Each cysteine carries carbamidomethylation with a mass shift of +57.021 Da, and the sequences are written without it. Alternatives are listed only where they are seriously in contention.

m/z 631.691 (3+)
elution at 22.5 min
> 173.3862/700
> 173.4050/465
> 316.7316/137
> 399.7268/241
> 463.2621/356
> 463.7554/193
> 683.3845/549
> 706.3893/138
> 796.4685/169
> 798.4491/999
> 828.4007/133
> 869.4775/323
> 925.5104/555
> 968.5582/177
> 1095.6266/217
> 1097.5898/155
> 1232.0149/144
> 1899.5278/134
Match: VRDVGGVIQ[Deamidated]VAPSKGPGQK 0.90
Mods: deamidation on Q9 | Formula: C82H141N25O26 | Calculated mass: 1892.0480 Da | Matched intensity: 65% | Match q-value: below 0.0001 | Protein match: Foldase protein PrsA (prsA, A0A0D8FUV8) | Location: 309-327 | Species: Ferrimicrobium acidiphilum | Order not shown by the fragments: V1-V7, P12-K19
Peak identities: 798.45 -> y8 | 925.51 -> b9 | 683.38 -> b7 | 463.26 -> b9^2 | 869.48 -> y9 | 399.73 -> y8^2 | 1095.63 -> b11 | 968.56 -> y10 | 796.47 -> b8 | 1097.59 -> y11

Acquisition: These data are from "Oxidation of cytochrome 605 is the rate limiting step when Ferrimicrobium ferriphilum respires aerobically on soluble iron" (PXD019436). Source species: Ferrimicrobium acidiphilum DSM 19497. The sample: run type: fraction series; strain: DSM 19497; material: cells; fraction: basic reverse phase fraction 08. The peptides come from proteins digested with trypsin. MS instrument: Orbitrap Fusion | fragmentation: HCD.